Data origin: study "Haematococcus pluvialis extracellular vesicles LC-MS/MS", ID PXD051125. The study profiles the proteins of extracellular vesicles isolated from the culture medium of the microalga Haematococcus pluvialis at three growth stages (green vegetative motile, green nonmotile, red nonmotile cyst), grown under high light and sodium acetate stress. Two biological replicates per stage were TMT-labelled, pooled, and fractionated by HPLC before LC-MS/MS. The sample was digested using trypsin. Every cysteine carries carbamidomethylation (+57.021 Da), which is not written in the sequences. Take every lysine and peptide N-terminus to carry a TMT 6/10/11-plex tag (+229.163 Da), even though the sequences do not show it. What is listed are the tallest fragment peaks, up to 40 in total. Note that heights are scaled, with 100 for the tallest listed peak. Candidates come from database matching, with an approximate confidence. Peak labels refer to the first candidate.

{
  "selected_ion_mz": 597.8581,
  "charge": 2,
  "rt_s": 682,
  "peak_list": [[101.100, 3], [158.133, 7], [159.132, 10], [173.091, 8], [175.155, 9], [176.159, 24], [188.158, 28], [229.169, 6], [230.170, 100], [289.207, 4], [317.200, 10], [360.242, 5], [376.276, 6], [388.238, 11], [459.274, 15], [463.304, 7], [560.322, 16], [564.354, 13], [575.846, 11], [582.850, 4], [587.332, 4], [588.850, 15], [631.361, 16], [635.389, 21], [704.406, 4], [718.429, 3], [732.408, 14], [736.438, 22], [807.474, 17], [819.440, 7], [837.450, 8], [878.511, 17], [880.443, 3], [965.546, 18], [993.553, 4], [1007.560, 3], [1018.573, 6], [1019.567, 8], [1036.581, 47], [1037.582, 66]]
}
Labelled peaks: 376.276 y1 | 463.304 y2 | 564.354 y3 | 635.389 y4 | 736.438 y5 | 807.474 y6 | 878.511 y7 | 317.200 b1 | 388.238 b2 | 459.274 b3 | 560.322 b4 | 631.361 b5 | 732.408 b6 | 819.440 b7 | 718.429 y5-H2O | 289.207 a1 | 360.242 a2 | 588.850 precursor-H2O^2+ | 230.170 tag ion
Peptide: SAATATSK (99%)
Modified residues: only the fixed ones | Theoretical neutral mass: 1193.7021 Da | Precursor mass error: -0.4 ppm | Bond coverage: 7 of 7 | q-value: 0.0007 | From protein: Spindle assembly abnormal 6-like protein (HaLaN_18829, A0A699ZPD9)